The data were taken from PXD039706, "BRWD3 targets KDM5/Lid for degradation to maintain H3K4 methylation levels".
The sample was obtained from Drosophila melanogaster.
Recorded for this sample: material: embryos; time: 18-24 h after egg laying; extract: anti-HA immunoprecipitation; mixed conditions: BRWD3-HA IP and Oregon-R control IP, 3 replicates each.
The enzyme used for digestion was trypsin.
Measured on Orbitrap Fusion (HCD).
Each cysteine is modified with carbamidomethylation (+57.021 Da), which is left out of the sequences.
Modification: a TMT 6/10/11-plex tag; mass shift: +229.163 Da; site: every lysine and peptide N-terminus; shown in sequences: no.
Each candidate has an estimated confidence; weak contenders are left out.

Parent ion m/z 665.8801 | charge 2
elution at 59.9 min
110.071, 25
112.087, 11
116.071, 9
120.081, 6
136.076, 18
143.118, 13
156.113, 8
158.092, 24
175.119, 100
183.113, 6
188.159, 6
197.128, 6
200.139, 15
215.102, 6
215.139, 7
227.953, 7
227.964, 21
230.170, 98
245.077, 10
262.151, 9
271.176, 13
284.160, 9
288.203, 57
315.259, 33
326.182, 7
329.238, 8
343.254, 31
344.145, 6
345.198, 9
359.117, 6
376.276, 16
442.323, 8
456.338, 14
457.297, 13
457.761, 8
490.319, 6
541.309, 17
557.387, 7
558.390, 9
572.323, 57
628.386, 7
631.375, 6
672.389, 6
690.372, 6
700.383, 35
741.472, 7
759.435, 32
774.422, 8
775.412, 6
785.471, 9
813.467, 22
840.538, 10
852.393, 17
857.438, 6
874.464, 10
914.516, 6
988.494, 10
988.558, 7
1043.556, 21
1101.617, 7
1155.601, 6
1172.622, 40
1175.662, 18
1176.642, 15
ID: LNDQLTELR
Chance of being right: 0.99
PTMs: only the fixed ones
Elemental formula: C54[13C]4H100N15[15N]O19
Calculated mass: 1329.7455 Da
Precursor error: +0.1 ppm
Bonds covered: 8 of 8
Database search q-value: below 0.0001
Protein match: Dynactin subunit 1 (DCTN1-p150, P13496)
Location: 550-558
Observed mass: 1329.746 Da
Order not shown by the fragments: none
Fragment ions: y1 = 175.119, tag ion = 230.170, y2 = 288.203, b3 = 572.323, b4 = 700.383, a1 = 315.259, y6 = 759.435, b1 = 343.254, y1-NH3 = 158.092, b5 = 813.467, b7 = 1043.556, y2-NH3 = 271.176, b2 = 457.297, imm R-NH3 = 112.087, y7 = 874.464, a5 = 785.471, internal-LT = 215.139, a4 = 672.389, internal-LT-H2O = 197.128, b6 = 914.516, y5 = 631.375, y7-NH3 = 857.438